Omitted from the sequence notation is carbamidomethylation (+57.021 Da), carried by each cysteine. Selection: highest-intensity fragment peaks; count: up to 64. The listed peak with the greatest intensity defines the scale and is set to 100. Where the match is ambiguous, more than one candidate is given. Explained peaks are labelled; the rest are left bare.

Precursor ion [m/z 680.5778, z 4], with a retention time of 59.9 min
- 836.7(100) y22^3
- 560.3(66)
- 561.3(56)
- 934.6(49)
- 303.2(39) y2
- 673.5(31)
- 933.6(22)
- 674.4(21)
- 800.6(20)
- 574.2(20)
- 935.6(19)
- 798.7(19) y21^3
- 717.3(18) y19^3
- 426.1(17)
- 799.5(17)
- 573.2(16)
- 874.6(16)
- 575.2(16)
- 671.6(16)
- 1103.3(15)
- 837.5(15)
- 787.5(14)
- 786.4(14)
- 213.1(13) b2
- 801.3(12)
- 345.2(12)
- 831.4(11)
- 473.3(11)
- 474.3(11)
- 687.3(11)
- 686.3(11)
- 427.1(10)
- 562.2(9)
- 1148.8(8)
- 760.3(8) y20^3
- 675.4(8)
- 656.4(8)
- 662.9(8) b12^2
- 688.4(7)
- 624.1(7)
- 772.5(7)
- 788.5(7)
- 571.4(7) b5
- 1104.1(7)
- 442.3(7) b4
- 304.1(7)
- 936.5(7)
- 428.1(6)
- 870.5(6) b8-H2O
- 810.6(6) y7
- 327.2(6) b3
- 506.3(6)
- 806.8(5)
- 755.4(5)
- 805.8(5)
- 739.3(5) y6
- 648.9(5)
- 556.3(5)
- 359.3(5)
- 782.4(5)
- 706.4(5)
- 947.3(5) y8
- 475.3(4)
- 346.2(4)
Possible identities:
* VLNDEFGIEHGIM[+15.9949]TTVHAYTGDQR 99%
Mods: oxidation on M13 | Chemical formula: C117H179N33O40S | Precursor mass error: +4.2 ppm | Protein's organism: Cutibacterium granulosum | Neutral mass: 2718.282 Da | Residues whose order the peaks leave open: V1-L2, F6-I12, M13-V16, Y19-D22, Q23-R24

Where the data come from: organism=Cutibacterium granulosum DSM 20700. Protease: trypsin. The fragmentation method was CID, and the measurements were made on Orbitrap Fusion Lumos. Fragments were measured at unit resolution, so match them within 0.5 m/z.